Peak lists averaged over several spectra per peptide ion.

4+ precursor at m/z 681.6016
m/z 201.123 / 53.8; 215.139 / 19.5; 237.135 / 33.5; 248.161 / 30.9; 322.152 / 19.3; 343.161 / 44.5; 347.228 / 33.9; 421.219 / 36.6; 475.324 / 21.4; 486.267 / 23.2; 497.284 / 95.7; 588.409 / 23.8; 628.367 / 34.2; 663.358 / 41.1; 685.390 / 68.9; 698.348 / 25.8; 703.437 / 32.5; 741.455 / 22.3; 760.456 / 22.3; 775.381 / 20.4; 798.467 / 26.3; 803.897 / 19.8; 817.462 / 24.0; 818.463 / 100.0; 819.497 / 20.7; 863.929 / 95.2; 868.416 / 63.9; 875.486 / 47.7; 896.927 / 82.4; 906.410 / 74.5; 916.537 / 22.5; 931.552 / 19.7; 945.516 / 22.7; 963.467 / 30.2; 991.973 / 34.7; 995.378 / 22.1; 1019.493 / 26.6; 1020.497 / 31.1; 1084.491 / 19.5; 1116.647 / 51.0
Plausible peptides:
* KVLESAIANAEH[+57.0215]NDGADIDDLKVTK (prob. 40%)
* K[+57.0215]VLESAIANAEHNDGADIDDLKVTK (prob. 15%)
* [+57.0215]-KVLESAIANAEHNDGADIDDLKVTK (prob. 15%)
* KVLE[+57.0215]SAIANAEHNDGADIDDLKVTK (prob. 10%)
* something else (prob. 20%)
Peak assignments (top candidate):
m/z 201.123 / 53.8 n/a; 215.139 / 19.5 n/a; 237.135 / 33.5 n/a; 248.161 / 30.9 y(2); 322.152 / 19.3 n/a; 343.161 / 44.5 n/a; 347.228 / 33.9 y(3); 421.219 / 36.6 n/a; 475.324 / 21.4 y(4); 486.267 / 23.2 n/a; 497.284 / 95.7 n/a; 588.409 / 23.8 y(5); 628.367 / 34.2 b(6); 663.358 / 41.1 n/a; 685.390 / 68.9 n/a; 698.348 / 25.8 n/a; 703.437 / 32.5 y(6); 741.455 / 22.3 b(7); 760.456 / 22.3 n/a; 775.381 / 20.4 b(14)^2; 798.467 / 26.3 n/a; 803.897 / 19.8 b(15)^2; 817.462 / 24.0 n/a; 818.463 / 100.0 y(7); 819.497 / 20.7 n/a; 863.929 / 95.2 n/a; 868.416 / 63.9 n/a; 875.486 / 47.7 n/a; 896.927 / 82.4 b(17)^2; 906.410 / 74.5 n/a; 916.537 / 22.5 n/a; 931.552 / 19.7 y(8); 945.516 / 22.7 n/a; 963.467 / 30.2 n/a; 991.973 / 34.7 y(18)^2; 995.378 / 22.1 n/a; 1019.493 / 26.6 n/a; 1020.497 / 31.1 n/a; 1084.491 / 19.5 n/a; 1116.647 / 51.0 n/a

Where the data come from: Sampled organism(s): Escherichia coli. Fragmentation by HCD.